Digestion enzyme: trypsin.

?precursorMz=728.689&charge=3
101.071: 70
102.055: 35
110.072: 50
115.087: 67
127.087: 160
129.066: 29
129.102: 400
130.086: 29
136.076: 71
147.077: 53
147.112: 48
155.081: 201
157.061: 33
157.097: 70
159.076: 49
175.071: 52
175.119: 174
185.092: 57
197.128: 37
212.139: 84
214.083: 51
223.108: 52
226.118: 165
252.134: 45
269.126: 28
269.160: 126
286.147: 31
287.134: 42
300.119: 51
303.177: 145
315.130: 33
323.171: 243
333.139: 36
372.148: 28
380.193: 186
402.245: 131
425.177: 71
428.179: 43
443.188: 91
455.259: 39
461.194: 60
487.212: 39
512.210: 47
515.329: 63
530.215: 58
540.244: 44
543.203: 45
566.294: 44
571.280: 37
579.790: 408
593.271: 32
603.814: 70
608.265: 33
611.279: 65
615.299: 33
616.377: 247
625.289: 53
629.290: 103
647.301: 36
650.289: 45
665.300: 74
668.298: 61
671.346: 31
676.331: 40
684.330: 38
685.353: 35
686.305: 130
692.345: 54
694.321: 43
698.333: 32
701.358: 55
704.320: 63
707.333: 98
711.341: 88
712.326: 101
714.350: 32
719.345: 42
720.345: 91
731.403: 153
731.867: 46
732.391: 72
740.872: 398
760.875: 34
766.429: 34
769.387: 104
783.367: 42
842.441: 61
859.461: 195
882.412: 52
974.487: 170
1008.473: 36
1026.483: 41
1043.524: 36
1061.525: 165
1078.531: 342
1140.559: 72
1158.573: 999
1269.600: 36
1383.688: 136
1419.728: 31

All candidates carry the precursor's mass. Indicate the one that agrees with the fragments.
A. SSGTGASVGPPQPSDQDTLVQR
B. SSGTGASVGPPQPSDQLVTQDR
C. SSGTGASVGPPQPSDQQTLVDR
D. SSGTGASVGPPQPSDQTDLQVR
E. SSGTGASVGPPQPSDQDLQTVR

Answer: A (SSGTGASVGPPQPSDQDTLVQR). Matched b and y ions by option: 21 for A, 17 for B, 17 for C, 19 for D and 18 for E.

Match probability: 0.99
Assignments: y10+ 1158.573, y10++ 579.790, int(VG-CO) 129.102, y13++ 740.872, y5+ 616.377, int(PPQ) 323.171, int(GP) 155.081, y7+ 859.461, int(GPPQ) 380.193, y1+ 175.119, y8+ 974.487, y9+ 1061.525, int(PQ) 226.118, int(GP-CO) 127.087, y6+ 731.403, y2+ 303.177, y12+ 1383.688, y3+ 402.245, b9-H2O+ 686.305, y14++ 769.387, b8-H2O+ 629.290, b6-H2O+ 443.188, y10-H2O+ 1140.559, int(VG) 157.097, immonium Q 101.071, y4+ 515.329, b9+ 704.320, y7-NH3+ 842.441, b6+ 461.194, b7-H2O+ 530.215, int(PS) 185.092, y12++ 692.345, a2+ 147.077, b2+ 175.071, int(PSD) 300.119, b3-H2O+ 214.083, int(GT) 159.076, y13-H2O++ 731.867, int(PSDQD) 543.203, int(GPP) 252.134, int(QPSD) 428.179, b10-H2O+ 783.367, int(GTGA) 287.134, b12+ 1026.483, y10-NH3++ 571.280, b8+ 647.301, y11-NH3+ 1269.600, b12-H2O+ 1008.473, b4+ 333.139, y14-NH3++ 760.875, b4-H2O+ 315.130, b2-H2O+ 157.061, y2-NH3+ 286.147, int(GA) 129.066, b5-H2O+ 372.148